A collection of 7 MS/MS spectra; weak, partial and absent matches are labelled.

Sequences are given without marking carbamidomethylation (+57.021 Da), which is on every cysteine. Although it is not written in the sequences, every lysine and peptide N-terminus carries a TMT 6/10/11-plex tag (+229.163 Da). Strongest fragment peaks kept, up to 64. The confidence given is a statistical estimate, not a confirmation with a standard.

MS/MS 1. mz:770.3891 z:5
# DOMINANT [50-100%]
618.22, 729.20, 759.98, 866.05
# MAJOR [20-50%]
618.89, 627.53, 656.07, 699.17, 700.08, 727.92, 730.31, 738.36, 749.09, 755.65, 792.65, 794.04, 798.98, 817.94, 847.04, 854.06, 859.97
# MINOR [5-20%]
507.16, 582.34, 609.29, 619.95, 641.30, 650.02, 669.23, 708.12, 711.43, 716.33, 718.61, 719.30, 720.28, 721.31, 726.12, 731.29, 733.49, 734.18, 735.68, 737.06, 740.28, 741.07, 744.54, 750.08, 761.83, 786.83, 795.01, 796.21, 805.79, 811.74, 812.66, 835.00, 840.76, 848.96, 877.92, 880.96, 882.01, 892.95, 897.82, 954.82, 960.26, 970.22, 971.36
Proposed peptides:
  ELSGLPSGPSVGSGPPPPPPGPPPPPISTSSGSDDSASR: 60%
  something unlisted: 40%
What each peak is:
| m/z | ion |
|---|---|
| 650.02 | y6+ |
| 737.06 | y7+ |
| 794.04 | y8+ |
| 880.96 | y9+ |
| 877.92 | y18++ |
| 954.82 | y20++ |
| 729.20 | b5+ |
| 970.22 | b8+ or b19++ |
| 730.31 | b5+ isotope |
| 795.01 | y8+ isotope |
| 882.01 | y9+ isotope |

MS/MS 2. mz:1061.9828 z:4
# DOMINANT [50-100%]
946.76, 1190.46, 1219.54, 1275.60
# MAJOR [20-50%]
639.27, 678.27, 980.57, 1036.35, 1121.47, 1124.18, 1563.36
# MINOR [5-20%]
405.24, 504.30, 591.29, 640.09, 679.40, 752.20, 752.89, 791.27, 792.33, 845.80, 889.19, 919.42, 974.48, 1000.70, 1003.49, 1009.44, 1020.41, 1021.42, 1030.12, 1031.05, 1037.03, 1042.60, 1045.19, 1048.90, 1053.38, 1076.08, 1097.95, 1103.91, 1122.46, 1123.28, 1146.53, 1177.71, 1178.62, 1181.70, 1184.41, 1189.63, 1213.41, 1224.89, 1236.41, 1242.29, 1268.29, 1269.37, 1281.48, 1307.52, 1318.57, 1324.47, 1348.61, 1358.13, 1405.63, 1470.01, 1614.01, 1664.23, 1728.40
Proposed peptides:
  TESVSEASTRPEGESDPEGADSSCNESVTTQLSSVETR: 90%
Explained intensity: 35%
Bonds covered: 15 of 37
Taxon: Mus musculus
What each peak is:
| m/z | ion |
|---|---|
| 405.24 | y3+ |
| 504.30 | y4+ |
| 591.29 | y5+ |
| 678.27 | y6+ |
| 791.27 | y7+ |
| 919.42 | y8+ |
| 1307.52 | y12+ |
| 1177.71 | y22++ |
| 1076.08 | y30+++ |
| 639.27 | b10++ |
| 752.20 | b12++ |
| 845.80 | b14++ |
| 889.19 | b15++ |
| 946.76 | b16++ |
| 1224.89 | b22++ |
| 1268.29 | b23++ |
| 1470.01 | b26++ |
| 1020.41 | b8+ or y9+ |
| 1036.35 | y19++ or y29-H2O+++ |
| 1121.47 | y10+ or b9+ |
| 679.40 | y6+ isotope |
| 792.33 | y7+ isotope |

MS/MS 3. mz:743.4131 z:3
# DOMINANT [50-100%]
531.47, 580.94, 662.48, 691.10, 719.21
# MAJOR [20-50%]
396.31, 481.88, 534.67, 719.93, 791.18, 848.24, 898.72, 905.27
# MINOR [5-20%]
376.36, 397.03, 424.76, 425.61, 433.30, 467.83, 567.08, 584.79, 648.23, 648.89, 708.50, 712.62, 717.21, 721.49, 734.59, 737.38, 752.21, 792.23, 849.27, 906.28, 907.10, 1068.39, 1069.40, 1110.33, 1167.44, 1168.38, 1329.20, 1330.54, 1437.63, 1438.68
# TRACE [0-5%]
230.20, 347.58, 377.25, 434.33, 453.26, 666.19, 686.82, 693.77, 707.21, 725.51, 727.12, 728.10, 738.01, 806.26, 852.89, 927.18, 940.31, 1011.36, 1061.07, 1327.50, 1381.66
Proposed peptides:
  TGHINPLVVYGGPCTGK: 99%
Explained intensity: 75%
Bonds covered: 9 of 16
Taxon: Mus musculus
What each peak is:
| m/z | ion |
|---|---|
| 433.30 | y2+ |
| 347.58 | y4++ |
| 791.18 | y5+ |
| 396.31 | y5++ |
| 848.24 | y6+ |
| 424.76 | y6++ |
| 905.27 | y7+ |
| 453.26 | y7++ |
| 1068.39 | y8+ |
| 534.67 | y8++ |
| 1167.44 | y9+ |
| 584.79 | y9++ |
| 752.21 | b5+ |
| 481.88 | b7++ |
| 531.47 | b8++ |
| 580.94 | b9++ |
| 662.48 | b10++ |
| 691.10 | b11++ |
| 1437.63 | b12+ |
| 719.21 | b12++ |
| 898.72 | b15++ |
| 940.31 | y16-H2O++ |
| 376.36 | y1+ or b5++ |
| 737.38 | precursor-H2O+++ |
| 434.33 | y2+ isotope |
| 792.23 | y5+ isotope |
| 906.28 | y7+ isotope |
| 1069.40 | y8+ isotope |
| 1438.68 | b12+ isotope |

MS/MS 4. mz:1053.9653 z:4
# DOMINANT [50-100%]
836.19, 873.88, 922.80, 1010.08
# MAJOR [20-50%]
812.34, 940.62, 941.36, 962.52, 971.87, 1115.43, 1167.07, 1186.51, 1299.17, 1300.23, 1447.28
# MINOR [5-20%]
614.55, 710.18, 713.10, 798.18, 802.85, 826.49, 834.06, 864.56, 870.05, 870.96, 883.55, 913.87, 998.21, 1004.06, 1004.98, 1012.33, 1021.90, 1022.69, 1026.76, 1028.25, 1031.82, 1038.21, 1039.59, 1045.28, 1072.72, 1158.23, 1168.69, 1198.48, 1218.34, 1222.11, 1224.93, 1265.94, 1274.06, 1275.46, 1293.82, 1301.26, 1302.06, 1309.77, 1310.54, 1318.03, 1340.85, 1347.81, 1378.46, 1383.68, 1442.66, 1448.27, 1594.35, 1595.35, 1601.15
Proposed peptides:
  SPSIVLADADMEHAVDQCHEALFFNMGQCCCAGSR: 99%
Explained intensity: 57%
Bonds covered: 16 of 34
Taxon: Mus musculus
What each peak is:
| m/z | ion |
|---|---|
| 710.18 | y6+ |
| 870.05 | y7+ |
| 998.21 | y8+ |
| 1300.23 | y11+ |
| 1447.28 | y12+ |
| 1594.35 | y13+ |
| 1167.07 | y19++ |
| 1274.06 | y21++ |
| 1442.66 | y24++ |
| 1601.15 | y27++ |
| 713.10 | b5+ |
| 1012.33 | b8+ |
| 1198.48 | b10+ |
| 883.55 | b15++ |
| 941.36 | b16++ |
| 1004.98 | b17++ |
| 1218.34 | b20++ |
| 812.34 | b20+++ |
| 836.19 | b21+++ |
| 873.88 | b22+++ |
| 1383.68 | b23++ |
| 922.80 | b23+++ |
| 971.87 | b24+++ |
| 1309.77 | y22++ or b22++ |
| 870.96 | y7+ isotope |
| 1301.26 | y11+ isotope |
| 1448.27 | y12+ isotope |
| 1595.35 | y13+ isotope |

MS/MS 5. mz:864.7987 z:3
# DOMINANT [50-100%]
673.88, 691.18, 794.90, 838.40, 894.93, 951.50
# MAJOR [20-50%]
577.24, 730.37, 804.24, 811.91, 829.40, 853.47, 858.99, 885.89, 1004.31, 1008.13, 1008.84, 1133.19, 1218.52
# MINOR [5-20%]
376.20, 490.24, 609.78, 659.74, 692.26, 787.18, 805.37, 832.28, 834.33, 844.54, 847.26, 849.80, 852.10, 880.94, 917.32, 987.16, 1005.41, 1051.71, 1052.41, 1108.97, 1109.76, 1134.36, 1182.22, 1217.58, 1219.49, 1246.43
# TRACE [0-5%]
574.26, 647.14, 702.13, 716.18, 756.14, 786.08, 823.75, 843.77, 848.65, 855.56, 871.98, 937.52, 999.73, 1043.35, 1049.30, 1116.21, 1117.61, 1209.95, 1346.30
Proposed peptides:
  TCRPSTQSAQIESLLNSNK: 99%
Explained intensity: 79%
Bonds covered: 12 of 18
Taxon: Mus musculus
What each peak is:
| m/z | ion |
|---|---|
| 376.20 | y1+ |
| 490.24 | y2+ |
| 577.24 | y3+ |
| 691.18 | y4+ |
| 804.24 | y5+ |
| 917.32 | y6+ |
| 1004.31 | y7+ |
| 1133.19 | y8+ |
| 1246.43 | y9+ |
| 647.14 | b3+ |
| 574.26 | b8++ |
| 1218.52 | b9+ |
| 609.78 | b9++ |
| 1346.30 | b10+ |
| 673.88 | b10++ |
| 730.37 | b11++ |
| 794.90 | b12++ |
| 838.40 | b13++ |
| 894.93 | b14++ |
| 951.50 | b15++ |
| 1008.84 | b16++ |
| 1052.41 | b17++ |
| 1108.97 | b18++ |
| 787.18 | y5-NH3+ |
| 829.40 | b13-H2O++ |
| 885.89 | b14-H2O++ |
| 716.18 | a4+ |
| 858.99 | precursor-H2O+++ |
| 692.26 | y4+ isotope |
| 805.37 | y5+ isotope |
| 1005.41 | y7+ isotope |
| 1134.36 | y8+ isotope |
| 1219.49 | b9+ isotope |

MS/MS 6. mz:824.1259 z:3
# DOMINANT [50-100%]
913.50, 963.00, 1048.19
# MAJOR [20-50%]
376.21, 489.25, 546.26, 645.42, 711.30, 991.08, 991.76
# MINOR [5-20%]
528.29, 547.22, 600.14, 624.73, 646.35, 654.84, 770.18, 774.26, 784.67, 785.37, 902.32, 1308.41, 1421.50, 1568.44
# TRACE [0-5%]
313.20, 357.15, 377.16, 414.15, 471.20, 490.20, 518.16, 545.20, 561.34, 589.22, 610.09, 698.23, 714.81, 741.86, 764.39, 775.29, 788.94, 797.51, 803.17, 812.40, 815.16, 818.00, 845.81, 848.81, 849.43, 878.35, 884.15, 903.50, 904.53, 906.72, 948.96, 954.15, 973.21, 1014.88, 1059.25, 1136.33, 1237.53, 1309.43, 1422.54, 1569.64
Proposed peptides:
  QLEPEFYTALFQEVGLK: 99%
Explained intensity: 82%
Bonds covered: 12 of 16
Taxon: Mus musculus
What each peak is:
| m/z | ion |
|---|---|
| 376.21 | y1+ |
| 489.25 | y2+ |
| 546.26 | y3+ |
| 645.42 | y4+ |
| 774.26 | y5+ |
| 902.32 | y6+ |
| 600.14 | b3+ |
| 973.21 | b6+ |
| 1136.33 | b7+ |
| 1237.53 | b8+ |
| 1308.41 | b9+ |
| 654.84 | b9++ |
| 1421.50 | b10+ |
| 711.30 | b10++ |
| 1568.44 | b11+ |
| 784.67 | b11++ |
| 848.81 | b12++ |
| 913.50 | b13++ |
| 963.00 | b14++ |
| 991.76 | b15++ |
| 1048.19 | b16++ |
| 610.09 | b8-H2O++ |
| 377.16 | y1+ isotope |
| 490.20 | y2+ isotope |
| 547.22 | y3+ isotope |
| 646.35 | y4+ isotope |
| 775.29 | y5+ isotope |
| 903.50 | y6+ isotope |
| 1309.43 | b9+ isotope |
| 1422.54 | b10+ isotope |
| 1569.64 | b11+ isotope |

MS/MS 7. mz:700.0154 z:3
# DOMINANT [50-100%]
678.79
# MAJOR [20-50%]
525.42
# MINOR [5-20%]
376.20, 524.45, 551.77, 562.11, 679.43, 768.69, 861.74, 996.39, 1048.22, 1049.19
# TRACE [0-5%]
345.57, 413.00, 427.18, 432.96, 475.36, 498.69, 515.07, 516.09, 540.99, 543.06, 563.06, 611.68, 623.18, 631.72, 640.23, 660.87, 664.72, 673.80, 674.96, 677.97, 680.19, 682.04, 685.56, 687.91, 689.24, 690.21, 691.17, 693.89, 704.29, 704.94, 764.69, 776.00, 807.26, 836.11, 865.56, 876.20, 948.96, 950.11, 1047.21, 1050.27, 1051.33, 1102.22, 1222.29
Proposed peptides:
  EGVSSFCPEGEQWK: 99%
Explained intensity: 19%
Bonds covered: 5 of 13
Taxon: Mus musculus
What each peak is:
| m/z | ion |
|---|---|
| 376.20 | y1+ |
| 562.11 | y2+ |
| 690.21 | y3+ |
| 551.77 | y7++ |
| 836.11 | b6+ |
| 996.39 | b7+ |
| 768.69 | b12++ |
| 563.06 | y2+ isotope |

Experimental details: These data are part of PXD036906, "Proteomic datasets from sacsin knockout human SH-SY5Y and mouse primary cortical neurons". Species: Mus musculus. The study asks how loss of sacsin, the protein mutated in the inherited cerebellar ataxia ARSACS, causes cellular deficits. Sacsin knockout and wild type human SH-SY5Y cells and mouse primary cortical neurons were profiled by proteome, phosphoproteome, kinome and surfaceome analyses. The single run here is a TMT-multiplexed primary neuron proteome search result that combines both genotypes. enzyme=trypsin. Fragmentation was carried out by CID. Fragment tolerance: 0.5 m/z.